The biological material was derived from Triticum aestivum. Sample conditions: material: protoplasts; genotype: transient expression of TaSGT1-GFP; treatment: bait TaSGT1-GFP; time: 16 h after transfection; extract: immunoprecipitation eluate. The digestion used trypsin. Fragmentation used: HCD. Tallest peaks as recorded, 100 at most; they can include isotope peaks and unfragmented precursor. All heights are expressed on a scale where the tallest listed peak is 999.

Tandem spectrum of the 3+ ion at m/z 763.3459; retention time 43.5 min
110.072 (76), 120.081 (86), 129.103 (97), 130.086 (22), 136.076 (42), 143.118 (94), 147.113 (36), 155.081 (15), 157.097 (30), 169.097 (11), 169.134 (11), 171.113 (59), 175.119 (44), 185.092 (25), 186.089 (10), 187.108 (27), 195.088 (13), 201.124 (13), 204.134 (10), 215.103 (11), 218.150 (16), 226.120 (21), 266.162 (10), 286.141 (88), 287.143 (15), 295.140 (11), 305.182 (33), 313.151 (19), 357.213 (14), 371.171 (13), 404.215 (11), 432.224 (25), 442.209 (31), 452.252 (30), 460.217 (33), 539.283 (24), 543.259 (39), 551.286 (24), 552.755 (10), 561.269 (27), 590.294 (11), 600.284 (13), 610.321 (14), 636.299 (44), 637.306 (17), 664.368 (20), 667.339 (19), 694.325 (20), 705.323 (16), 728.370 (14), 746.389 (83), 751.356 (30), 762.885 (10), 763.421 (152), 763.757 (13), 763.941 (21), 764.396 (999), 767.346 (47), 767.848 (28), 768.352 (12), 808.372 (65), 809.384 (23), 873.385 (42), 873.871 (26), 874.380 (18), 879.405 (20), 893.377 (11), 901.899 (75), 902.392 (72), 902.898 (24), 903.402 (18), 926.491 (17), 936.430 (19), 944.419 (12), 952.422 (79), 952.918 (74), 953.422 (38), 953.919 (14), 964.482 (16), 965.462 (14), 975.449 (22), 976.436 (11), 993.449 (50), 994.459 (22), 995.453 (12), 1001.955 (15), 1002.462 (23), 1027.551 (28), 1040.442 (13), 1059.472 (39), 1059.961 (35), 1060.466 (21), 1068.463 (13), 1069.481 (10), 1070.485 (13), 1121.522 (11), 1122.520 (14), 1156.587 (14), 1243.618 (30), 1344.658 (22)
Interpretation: AVDVTGPDGSFVQGGAGGGGGGFGSR, carrying a sodium ion in place of a proton (+21.982 Da) at an undetermined site
Certainty: 0.90
Competing matches: none in contention
Species: Triticum aestivum
Measured neutral mass: 2287.016 Da
Peak identities: 120.081 [immonium F], 143.118 [a2], 171.113 [b2], 175.119 [y1], 186.089 [GGA internal], 286.141 [b3], 287.143 [b3 M+1], 432.224 [FVQG internal], 694.325 [y8], 751.356 [y9], 808.372 [y10], 873.385 [y20²⁺], 879.405 [y11], 893.377 [y21-NH3²⁺], 901.899 [y21²⁺], 936.430 [y12], 952.422 [y22²⁺], 952.918 [y22²⁺ M+1], 953.422 [y22²⁺ M+2], 953.919 [y22²⁺ M+3], 975.449 [y13-H2O], 976.436 [y13-NH3], 993.449 [y13], 994.459 [y13 M+1], 1001.955 [y23²⁺], 1002.462 [y23²⁺ M+1], 1059.472 [y24²⁺], 1068.463 [b11], 1121.522 [y14], 1122.520 [y14 M+1]